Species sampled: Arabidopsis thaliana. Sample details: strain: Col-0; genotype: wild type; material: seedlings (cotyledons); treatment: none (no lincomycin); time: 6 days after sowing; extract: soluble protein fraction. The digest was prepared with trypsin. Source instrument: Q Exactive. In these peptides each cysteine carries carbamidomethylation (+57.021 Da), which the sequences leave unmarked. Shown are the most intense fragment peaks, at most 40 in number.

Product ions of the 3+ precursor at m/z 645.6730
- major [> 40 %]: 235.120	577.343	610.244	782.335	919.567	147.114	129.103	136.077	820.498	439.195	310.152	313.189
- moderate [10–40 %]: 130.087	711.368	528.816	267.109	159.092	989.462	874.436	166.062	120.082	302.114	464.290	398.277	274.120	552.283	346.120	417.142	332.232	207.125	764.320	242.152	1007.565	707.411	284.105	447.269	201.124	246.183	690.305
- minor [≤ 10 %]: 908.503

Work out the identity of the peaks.
235.120 = internal PH, 577.343 = y10 2+, 782.335 = b7, 919.567 = y8, 147.114 = y1, 129.103 = y1-H2O, 820.498 = y7, 439.195 = b4, 310.152 = b3, 130.087 = y1-NH3, 528.816 = y9 2+, 267.109 = internal HE, 120.082 = immonium F, 464.290 = y4, 552.283 = b5, 207.125 = internal PH-CO, 764.320 = b7-H2O, 707.411 = y6, 246.183 = y2

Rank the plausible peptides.
TAHEIDDPHVIKDFAVK - 99%

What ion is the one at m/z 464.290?
m/z 464.290 is labelled y4, which refers to the last 4 residues (FAVK), charge 1+.

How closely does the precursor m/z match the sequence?
That is an error of +3.8 ppm, since the calculated m/z is 645.6705.

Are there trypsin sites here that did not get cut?
1 found, after K12.

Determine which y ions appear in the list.
y1, y2, y4, y6, y7, y8, y9 and y10.